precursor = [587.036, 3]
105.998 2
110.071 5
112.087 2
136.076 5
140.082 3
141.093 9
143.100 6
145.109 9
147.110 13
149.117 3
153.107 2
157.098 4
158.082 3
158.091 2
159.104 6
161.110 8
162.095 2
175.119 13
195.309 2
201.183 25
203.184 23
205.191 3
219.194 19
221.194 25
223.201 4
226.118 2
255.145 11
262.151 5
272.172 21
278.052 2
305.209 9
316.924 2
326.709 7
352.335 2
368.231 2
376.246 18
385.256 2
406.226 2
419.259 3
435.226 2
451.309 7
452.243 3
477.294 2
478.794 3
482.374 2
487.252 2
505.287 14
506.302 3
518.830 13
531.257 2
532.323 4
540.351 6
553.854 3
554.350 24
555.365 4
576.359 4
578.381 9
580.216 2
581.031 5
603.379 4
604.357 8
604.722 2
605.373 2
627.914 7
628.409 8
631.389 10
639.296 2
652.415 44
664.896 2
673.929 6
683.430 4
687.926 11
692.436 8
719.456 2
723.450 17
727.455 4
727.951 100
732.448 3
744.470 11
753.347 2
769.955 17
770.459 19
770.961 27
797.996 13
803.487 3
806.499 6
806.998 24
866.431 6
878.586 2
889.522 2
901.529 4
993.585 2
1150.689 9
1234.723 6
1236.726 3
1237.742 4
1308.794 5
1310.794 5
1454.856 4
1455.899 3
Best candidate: [+304.2054]-AEVK[+304.2054]APGIIPR (very high, 99%)
Mods: an iTRAQ 8-plex tag on the N-terminus and an iTRAQ 8-plex tag on K4 | Monoisotopic mass: 1758.0977 Da | Intensity explained: 34% | Bond coverage: 10 of 10 | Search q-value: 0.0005 | Residues whose order the peaks leave open: none
Fragment annotation:
652.415 → y6
554.350 → b5²⁺
272.172 → y2
376.246 → b1
723.450 → y7
505.287 → b2
175.119 → y1
518.830 → b4²⁺
687.926 → b8²⁺
744.470 → b9²⁺
255.145 → y2-NH3
631.389 → b7²⁺
578.381 → y8²⁺
604.357 → b3
692.436 → y10²⁺
627.914 → y9²⁺
326.709 → y6²⁺
581.031 → prec-H2O³⁺
683.430 → y10-H2O²⁺
576.359 → a3
555.365 → y5
112.087 → R-NH3 immonium
158.091 → y1-NH3
385.256 → y3
368.231 → y3-NH3
477.294 → a2
226.118 → internal-APG

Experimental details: The sample was prepared from Phaeodactylum tricornutum. Digested with trypsin. The peptides were measured on LTQ Orbitrap Velos.